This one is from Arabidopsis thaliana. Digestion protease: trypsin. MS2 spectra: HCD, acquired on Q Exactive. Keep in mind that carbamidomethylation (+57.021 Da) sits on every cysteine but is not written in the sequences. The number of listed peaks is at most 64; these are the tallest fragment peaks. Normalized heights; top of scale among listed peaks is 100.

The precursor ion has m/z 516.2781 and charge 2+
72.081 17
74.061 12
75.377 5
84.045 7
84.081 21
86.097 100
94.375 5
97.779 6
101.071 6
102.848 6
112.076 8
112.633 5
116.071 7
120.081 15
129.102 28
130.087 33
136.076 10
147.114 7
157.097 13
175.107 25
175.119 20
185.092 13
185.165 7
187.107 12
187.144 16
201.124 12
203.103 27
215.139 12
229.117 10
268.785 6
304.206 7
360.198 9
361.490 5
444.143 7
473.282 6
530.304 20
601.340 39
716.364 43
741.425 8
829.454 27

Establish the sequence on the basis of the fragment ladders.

With m/z 516.2781 and charge 2+, the precursor has a neutral mass of 1030.542 Da.

Series: y; read from: C-terminus; start: water plus a proton (19.018):
y1 175.119: +156.101 = R
y3 360.198: +185.079 = a gap that may be A + N, or G + Q (this step gives no order)
y4 473.282: +113.084 = L/I
y5 530.304: +57.022 = G
y6 601.340: +71.036 = A
y7 716.364: +115.024 = D
y8 829.454: +113.090 = L/I
From: last y ion; to: whole peptide (MH+); difference: 202.09 = a gap that may be A + M, or T + T (this step gives no order)

From these steps alone: {202.09}LDAGL{185.079}R. L = Leu or Ile.

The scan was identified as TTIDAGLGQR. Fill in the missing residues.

TT accounts for the 202.09 gap (calc. 202.095).
GQ accounts for the 185.079 gap (calc. 185.080).
The whole peptide comes to 1030.541 Da, against 1030.542 measured.

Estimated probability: 99%
Ions assigned:
74.061: a1
84.045: imm. Q-NH3
86.097: imm. L/I
101.071: imm. Q
175.107: a2
175.119: y1
185.092: b2-H2O
187.144: int TI-CO
201.124: int ID-CO
203.103: b2
215.139: int TI
229.117: int ID
360.198: y3
473.282: y4
530.304: y5
601.340: y6
716.364: y7
829.454: y8